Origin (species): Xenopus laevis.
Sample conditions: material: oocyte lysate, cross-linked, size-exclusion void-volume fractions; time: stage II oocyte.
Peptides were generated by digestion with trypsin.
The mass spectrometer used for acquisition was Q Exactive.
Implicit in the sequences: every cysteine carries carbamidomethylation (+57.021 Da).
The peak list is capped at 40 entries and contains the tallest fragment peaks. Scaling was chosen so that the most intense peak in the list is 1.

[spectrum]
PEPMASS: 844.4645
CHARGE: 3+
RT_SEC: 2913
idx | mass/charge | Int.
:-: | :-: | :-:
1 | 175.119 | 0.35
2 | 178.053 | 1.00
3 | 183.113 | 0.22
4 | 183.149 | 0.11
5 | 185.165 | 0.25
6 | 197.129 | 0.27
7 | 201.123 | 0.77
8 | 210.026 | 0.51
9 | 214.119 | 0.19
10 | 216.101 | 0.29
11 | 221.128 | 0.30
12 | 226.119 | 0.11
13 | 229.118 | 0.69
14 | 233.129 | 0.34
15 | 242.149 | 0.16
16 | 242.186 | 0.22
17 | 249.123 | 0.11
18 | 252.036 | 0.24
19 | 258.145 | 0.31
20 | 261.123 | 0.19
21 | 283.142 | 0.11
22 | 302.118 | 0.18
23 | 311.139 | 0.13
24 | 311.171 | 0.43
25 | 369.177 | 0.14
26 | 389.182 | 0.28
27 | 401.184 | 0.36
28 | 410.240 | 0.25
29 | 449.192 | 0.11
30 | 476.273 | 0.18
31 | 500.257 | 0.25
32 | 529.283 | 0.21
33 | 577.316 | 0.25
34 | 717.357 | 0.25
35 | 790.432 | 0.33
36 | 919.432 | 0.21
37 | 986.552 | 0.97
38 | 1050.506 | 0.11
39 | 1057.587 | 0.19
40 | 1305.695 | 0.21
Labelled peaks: 476.273 y4 | 577.316 y5 +T | 790.432 y7 +NV | 986.552 y9 +PV | 1057.587 y10 +A | 1305.695 y12 +TF | 229.118 b2 +VE | 369.177 b4-H2O | 201.123 a2 | 258.145 internal-TGV | 302.118 internal-PGM(ox) | 311.171 internal-PVN | 401.184 internal-PGM(ox)V | 410.240 internal-PVNV | 500.257 internal-PGM(ox)VV
Putative peptide: VETGVIKPGM(ox)VVTFAPVNVTTEVK
Estimated confidence: about even, 45%
Next best: VETGVLKPGM(ox)VVTFAPVNVTTEVK (about even, 45%)
The I/L forms fit the peaks equally well.
Precursor neutral mass: 2530.372 Da